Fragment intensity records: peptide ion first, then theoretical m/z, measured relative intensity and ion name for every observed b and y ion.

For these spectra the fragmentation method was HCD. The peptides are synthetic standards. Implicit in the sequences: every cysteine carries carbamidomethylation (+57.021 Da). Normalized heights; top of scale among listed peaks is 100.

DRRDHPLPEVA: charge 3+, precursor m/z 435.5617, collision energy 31
189.123|8 "y2+"
272.135|6 "b2+"
340.665|11 "b5++"
445.733|58 "b7++"
494.260|8 "b8++"
543.263|9 "b4+"
558.781|100 "b9++"
608.315|4 "b10++"

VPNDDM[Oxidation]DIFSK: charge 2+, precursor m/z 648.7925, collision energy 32
147.113|12 "y1+"
197.128|8 "b2+"
234.145|31 "y2+"
311.171|2 "b3+"
381.213|28 "y3+"
426.198|2 "b4+"
494.297|15 "y4+"
541.225|2 "b5+"
550.732|1 "y9++"
599.258|100 "y10++"
609.324|5 "y5+"
688.261|1 "b6+"
756.360|8 "y6+"
803.288|8 "b7+"
871.387|9 "y7+"
916.372|3 "b8+"
986.414|17 "y8+"
1100.456|31 "y9+"
1197.509|7 "y10+"

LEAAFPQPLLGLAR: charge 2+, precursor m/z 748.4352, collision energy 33
175.119|14 "y1+"
243.134|14 "b2+"
314.171|27 "b3+"
482.801|13 "y9++"
556.335|6 "y10++"
739.482|23 "y7+"
867.541|8 "y8+"
964.594|100 "y9+"
1111.662|19 "y10+"
1253.736|4 "y12+"

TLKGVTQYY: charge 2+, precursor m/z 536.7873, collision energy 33
182.081|100 "y1+"
215.139|11 "b2+"
300.689|2 "b6++"
343.234|4 "b3+"
345.145|43 "y2+"
364.719|4 "b7++"
400.255|8 "b4+"
499.324|19 "b5+"
600.372|12 "b6+"
728.430|43 "b7+"
858.436|14 "y7+"
891.493|12 "b8+"

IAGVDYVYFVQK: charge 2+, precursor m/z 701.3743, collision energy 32
147.113|12 "y1+"
185.128|86 "b2+"
242.150|100 "b3+"
275.171|31 "y2+"
341.218|7 "b4+"
374.240|35 "y3+"
456.245|5 "b5+"
473.755|1 "y7++"
521.308|40 "y4+"
619.309|3 "b6+"
644.832|1 "y11++"
684.372|57 "y5+"
718.377|1 "b7+"
783.440|28 "y6+"
881.440|1 "b8+"
946.503|22 "y7+"
1061.530|49 "y8+"
1160.599|5 "y9+"
1217.620|30 "y10+"
1288.657|17 "y11+"

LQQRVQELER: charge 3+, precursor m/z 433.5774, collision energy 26
175.119|4 "y1+"
242.150|9 "b2+"
263.658|2 "b4++"
304.162|1 "y2+"
313.193|1 "b5++"
370.208|1 "b3+"
377.222|1 "b6++"
417.246|4 "y3+"
441.743|1 "b7++"
465.262|6 "y7++"
526.310|1 "b4+"
529.291|100 "y8++"
546.288|5 "y4+"
593.320|65 "y9++"
625.378|1 "b5+"
674.347|3 "y5+"
773.415|2 "y6+"
882.479|1 "b7+"

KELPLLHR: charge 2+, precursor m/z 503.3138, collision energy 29
175.119|18 "y1+"
258.145|8 "b2+"
312.178|3 "y2+"
318.203|8 "y5++"
371.229|20 "b3+"
374.745|7 "y6++"
425.262|4 "y3+"
538.346|5 "y4+"
635.399|100 "y5+"
748.483|44 "y6+"
831.509|3 "b7+"
877.525|37 "y7+"

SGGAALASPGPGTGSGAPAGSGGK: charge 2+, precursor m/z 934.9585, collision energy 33
145.061|1 "b2+"
147.113|1 "y1+"
202.082|8 "b3+"
204.134|2 "y2+"
261.156|9 "y3+"
273.119|18 "b4+"
344.156|46 "b5+"
348.188|6 "y4+"
405.209|15 "y5+"
457.241|21 "b6+"
476.246|4 "y6+"
528.278|13 "b7+"
550.770|12 "y14++"
573.299|84 "y7+"
579.281|11 "y15++"
615.310|8 "b8+"
627.807|35 "y16++"
644.336|9 "y8+"
671.323|11 "y17++"
701.358|14 "y9+"
712.362|1 "b9+"
763.384|1 "y19++"
788.390|8 "y10+"
845.411|18 "y11+"
946.459|6 "y12+"
1003.480|4 "y13+"
1100.533|25 "y14+"
1157.555|23 "y15+"
1254.607|100 "y16+"
1296.618|1 "b17+"
1341.639|26 "y17+"
1412.676|14 "y18+"
1525.760|3 "y19+"

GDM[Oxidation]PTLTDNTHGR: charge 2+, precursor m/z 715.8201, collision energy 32
232.140|11 "y2+"
320.091|24 "b3+"
369.199|12 "y3+"
556.278|58 "y10++"
584.290|16 "y5+"
629.796|14 "y11++"
699.317|14 "y6+"
800.365|65 "y7+"
913.449|38 "y8+"
1014.496|28 "y9+"
1111.549|100 "y10+"